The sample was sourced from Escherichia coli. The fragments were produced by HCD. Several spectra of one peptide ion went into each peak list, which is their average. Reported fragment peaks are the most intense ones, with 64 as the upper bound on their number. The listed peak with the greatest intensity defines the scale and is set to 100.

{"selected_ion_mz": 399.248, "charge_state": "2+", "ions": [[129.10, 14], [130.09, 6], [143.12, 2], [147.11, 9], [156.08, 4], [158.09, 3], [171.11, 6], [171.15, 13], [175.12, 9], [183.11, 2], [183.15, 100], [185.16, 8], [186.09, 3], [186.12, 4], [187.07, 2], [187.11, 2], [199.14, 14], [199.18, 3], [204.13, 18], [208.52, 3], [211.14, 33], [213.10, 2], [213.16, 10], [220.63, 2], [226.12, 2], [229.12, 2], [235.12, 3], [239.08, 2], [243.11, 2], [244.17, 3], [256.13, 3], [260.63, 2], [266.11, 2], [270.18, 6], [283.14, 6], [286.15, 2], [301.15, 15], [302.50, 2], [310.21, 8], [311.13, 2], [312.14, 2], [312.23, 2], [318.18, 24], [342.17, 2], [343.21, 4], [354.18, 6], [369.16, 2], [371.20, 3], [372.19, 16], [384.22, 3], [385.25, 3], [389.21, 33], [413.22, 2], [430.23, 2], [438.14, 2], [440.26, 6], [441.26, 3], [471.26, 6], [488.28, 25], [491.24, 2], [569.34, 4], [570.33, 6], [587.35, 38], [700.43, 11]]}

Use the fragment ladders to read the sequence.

The precursor at m/z 399.248, charge 2+, has a neutral mass of 796.481 Da.

y-ion series, C-terminus onward, starting at 19.018 (water plus a proton):
y1 147.11: +128.09 = K
y2 204.13: +57.02 = G
y3 318.18: +114.05 = N
y4 389.21: +71.03 = A
y5 488.28: +99.07 = V
y6 587.35: +99.07 = V
y7 700.43: +113.08 = L/I
Whole peptide (MH+) minus the last y ion: 97.06 = P

b ladder, read from the N-terminal end, beginning with a proton (1.007):
b2 211.14: +210.13 = a gap (could be L/I + P, in either order)
b3 310.21: +99.07 = V

Match: PIVVANGK, calculated mass 796.481 Da. The steps do not tell L from I, so the letters chosen there are not shown by the ladders.

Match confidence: confident, 99%
Fragment assignments:
y1-H2O 129.10
y1-NH3 130.09
int VA-CO 143.12
y1 147.11
int AN-CO 158.09
int VA 171.11
int VV-CO 171.15
a2 183.15
int IV-CO 185.16
int AN 186.09
y2-H2O 186.12
y2-NH3 187.11
int VV 199.14
y2 204.13
b2 211.14
int IV 213.16
int ANG 243.11
int VVA 270.18
y3-NH3 301.15
b3 310.21
int IVV 312.23
y3 318.18
int VANG 342.17
y4-H2O 371.20
y4-NH3 372.19
int VVAN 384.22
y4 389.21
y5-NH3 471.26
y5 488.28
y6-NH3 570.33
y6 587.35
y7 700.43